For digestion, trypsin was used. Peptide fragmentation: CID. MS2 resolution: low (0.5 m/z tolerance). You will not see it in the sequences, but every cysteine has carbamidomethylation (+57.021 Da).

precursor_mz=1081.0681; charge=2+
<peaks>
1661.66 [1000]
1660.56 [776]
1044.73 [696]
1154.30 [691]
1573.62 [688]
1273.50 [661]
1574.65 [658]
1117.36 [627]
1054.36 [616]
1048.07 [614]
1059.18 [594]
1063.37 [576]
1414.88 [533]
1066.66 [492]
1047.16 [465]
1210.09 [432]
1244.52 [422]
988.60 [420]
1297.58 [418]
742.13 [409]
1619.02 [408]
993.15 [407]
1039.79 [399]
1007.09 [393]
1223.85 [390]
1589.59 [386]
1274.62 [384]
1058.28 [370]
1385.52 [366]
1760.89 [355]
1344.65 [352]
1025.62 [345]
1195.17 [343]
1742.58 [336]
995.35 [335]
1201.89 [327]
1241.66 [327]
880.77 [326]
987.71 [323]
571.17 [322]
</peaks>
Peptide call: DLTAVSNN[Deamidated]AGVDNFGLGLLLR picked at isotope +1 (confidence 35%); DLTAVSN[Deamidated]NAGVDNFGLGLLLR picked at isotope +1 (confidence 25%)
Interpreted peaks for the leading candidate: y5 (571.17), y10 (1117.36), y12 (1273.50), y13 (1344.65), y15 (1573.62), y16 (1660.56), b16 (1589.59), y12 13C (1274.62), y15 13C (1574.65)